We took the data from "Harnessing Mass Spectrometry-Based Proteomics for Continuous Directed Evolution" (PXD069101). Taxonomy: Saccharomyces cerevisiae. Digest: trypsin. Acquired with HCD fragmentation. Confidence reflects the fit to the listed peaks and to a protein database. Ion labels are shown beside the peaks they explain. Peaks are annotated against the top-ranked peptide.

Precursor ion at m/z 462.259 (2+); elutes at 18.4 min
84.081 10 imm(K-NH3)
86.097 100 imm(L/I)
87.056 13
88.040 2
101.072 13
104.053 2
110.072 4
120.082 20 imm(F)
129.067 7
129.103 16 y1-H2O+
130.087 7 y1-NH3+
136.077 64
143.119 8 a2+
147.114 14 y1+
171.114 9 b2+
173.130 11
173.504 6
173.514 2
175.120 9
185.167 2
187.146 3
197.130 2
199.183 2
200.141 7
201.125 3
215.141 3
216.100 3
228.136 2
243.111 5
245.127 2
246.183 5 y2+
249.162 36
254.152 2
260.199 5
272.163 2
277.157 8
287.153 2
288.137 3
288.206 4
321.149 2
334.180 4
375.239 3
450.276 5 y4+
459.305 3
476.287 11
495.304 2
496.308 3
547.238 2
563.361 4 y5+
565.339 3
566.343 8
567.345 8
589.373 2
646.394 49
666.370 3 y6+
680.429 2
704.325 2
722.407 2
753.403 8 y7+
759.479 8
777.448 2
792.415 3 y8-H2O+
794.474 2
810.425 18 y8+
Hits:
* LGSCLGFVK | 99%
Modified residues: none
Chemical formula: C42H70N10O11S
Monoisotopic mass: 922.4946 Da
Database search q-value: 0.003
Source protein: Sulfite reductase [NADPH] subunit beta (MET5, P47169)
Protein positions: 1131-1139
Observed mass: 922.503 Da
Stretches of unproven order: G6-F7